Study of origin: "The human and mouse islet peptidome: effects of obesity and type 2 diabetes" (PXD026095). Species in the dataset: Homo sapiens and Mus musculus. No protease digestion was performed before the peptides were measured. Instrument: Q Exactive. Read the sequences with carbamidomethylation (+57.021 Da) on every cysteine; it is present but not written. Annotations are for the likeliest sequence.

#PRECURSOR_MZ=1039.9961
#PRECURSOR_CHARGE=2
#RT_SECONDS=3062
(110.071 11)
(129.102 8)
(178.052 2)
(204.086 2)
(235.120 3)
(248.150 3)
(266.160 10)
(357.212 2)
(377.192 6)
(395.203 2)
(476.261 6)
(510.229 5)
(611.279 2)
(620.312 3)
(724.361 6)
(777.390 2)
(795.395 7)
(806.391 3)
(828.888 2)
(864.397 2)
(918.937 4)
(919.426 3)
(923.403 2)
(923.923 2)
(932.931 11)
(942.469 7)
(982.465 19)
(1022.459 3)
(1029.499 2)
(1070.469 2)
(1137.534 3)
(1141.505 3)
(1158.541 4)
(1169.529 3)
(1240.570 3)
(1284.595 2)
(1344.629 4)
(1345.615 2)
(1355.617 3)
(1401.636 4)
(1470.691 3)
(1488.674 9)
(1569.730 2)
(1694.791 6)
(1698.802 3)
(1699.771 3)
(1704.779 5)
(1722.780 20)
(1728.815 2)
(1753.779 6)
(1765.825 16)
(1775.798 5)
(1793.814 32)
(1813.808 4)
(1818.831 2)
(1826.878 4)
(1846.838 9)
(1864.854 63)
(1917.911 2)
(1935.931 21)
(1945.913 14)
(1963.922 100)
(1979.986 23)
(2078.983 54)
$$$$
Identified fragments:
  110.07 imm(H)
  235.12 int PH
  248.15 b2-H2O
  266.16 b2
  357.21 y4
  377.19 b3-H2O
  395.20 b3
  476.26 int PHAAV
  510.23 b4
  611.28 b5
  724.36 b6
  777.39 b7-H2O
  795.40 b7
  923.92 b17-H2O++
  932.93 b17++
  942.47 b8
  982.47 b18++
  1029.50 b9
  1137.53 y11
  1141.51 b10-NH3
  1158.54 b10
  1284.60 y12
  1344.63 b11
  1355.62 y13
  1401.64 b12
  1488.67 b13
  1694.79 a15
  1704.78 b15-H2O
  1722.78 b15
  1765.83 a16
  1775.80 b16-H2O
  1793.81 b16
  1846.84 b17-H2O
  1864.85 b17
  1935.93 a18
  1945.91 b18-H2O
  1963.92 b18
  2078.98 p
First choice: HKEDTLAFSEWGSPHAAVP, near certain
Calculated mass: 2077.9858 Da
Error: -3.9 ppm
Share of listed intensity explained: 83%
Bonds covered: 16 of 18
Source protein: Pancreatic polypeptide prohormone (PPY, P01298)
Residues: 69-87
Taxon: Homo sapiens